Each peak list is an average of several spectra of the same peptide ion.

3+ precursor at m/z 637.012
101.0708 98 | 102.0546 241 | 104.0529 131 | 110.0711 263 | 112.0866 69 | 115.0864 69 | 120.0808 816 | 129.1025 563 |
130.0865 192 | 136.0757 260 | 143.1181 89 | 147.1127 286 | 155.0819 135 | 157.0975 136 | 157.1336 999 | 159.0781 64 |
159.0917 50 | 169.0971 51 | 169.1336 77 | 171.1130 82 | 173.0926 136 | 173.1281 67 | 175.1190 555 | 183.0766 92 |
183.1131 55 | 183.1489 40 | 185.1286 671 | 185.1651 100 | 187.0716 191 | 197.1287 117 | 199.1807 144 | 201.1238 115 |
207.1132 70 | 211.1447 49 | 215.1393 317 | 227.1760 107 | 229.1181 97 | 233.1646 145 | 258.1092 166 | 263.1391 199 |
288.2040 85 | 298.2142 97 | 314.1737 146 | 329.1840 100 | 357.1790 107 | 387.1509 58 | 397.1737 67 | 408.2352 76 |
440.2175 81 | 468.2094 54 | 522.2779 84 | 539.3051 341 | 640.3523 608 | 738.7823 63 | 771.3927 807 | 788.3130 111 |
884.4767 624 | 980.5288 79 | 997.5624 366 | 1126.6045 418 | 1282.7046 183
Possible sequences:
  ALLEAEGVELLMTGGHLR, confident
Modified residues: none; Elemental formula: C83H141N23O26S; Backbone bonds with an ion: 11 of 17; Source protein: Putative aga operon transcriptional repressor (agaR, P0ACK2)
Peaks accounted for: {"102.0546": "imm(E)", "104.0529": "imm(M)", "110.0711": "imm(H)", "112.0866": "imm(R-17)", "129.1025": "int(GV-28)", "157.0975": "int(GV)", "157.1336": "a2", "159.0781": "int(TG)", "175.1190": "y1", "185.1286": "b2", "187.0716": "int(EG)", "199.1807": "int(LL-28)", "201.1238": "int(VE-28)", "227.1760": "int(LL)", "229.1181": "int(VE)", "258.1092": "int(AEG)", "288.2040": "y2", "298.2142": "b3", "314.1737": "int(LEA)", "357.1790": "int(AEGV)", "387.1509": "int(EAEG)", "408.2352": "y3-17", "522.2779": "y5-17", "539.3051": "y5", "640.3523": "y6", "771.3927": "y7", "884.4767": "y8", "980.5288": "y9-17", "997.5624": "y9", "1126.6045": "y10", "1282.7046": "y12"}

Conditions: The sample was taken from Escherichia coli. Method used for fragmentation: HCD.